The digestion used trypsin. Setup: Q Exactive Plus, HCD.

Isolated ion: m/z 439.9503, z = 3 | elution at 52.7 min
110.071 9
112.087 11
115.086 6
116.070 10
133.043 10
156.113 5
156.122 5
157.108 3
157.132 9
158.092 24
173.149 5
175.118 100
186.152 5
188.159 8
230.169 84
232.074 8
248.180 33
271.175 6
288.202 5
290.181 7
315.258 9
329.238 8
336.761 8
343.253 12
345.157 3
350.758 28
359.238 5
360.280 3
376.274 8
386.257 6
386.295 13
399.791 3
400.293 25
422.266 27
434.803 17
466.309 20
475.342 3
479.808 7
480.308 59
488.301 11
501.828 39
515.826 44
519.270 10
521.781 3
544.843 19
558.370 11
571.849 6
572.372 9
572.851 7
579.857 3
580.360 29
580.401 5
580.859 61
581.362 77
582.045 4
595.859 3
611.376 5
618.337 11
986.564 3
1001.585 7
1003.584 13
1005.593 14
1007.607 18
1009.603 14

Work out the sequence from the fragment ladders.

The precursor ion at m/z 439.9503 carries charge 3+, so its neutral mass is 1316.829 Da.

The y series goes from the C-terminus, and its starting value is water plus a proton (19.018):
y1 175.118: +156.100 = R
y2 288.202: +113.084 = L/I
y3 359.238: +71.036 = A
y4 519.270: +160.032 = C(+57.02)
y5 618.337: +99.067 = V
Gap from the last y ion to MH+: 699.50 = tentatively K(+229.16) + L/I, after taking off the terminal +229.16, order unknown

So far the sequence reads [gap 699.50]VC[+57.0215]ALR, with masses in place of the unread parts. Each L may be isoleucine.

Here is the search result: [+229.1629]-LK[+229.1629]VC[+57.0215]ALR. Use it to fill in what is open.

699.50 Da is [+229.1629]-LK[+229.1629], whose residues add up to 699.505.
Peptide mass: 1316.837 Da (calculated).

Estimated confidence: confident
Assignments: 112.087 is imm. R-NH3 | 133.043 is imm. C(cam) | 157.108 is y1-H2O | 158.092 is y1-NH3 | 175.118 is y1 | 230.169 is intact tag | 271.175 is y2-NH3 | 288.202 is y2 | 315.258 is a1 | 343.253 is b1 | 345.157 is int C[+57.0215]AL | 350.758 is b2++ | 359.238 is y3 | 400.293 is b3++ | 480.308 is b4++ | 488.301 is y6++ | 515.826 is b5++ | 519.270 is y4 | 572.372 is b6++ | 618.337 is y5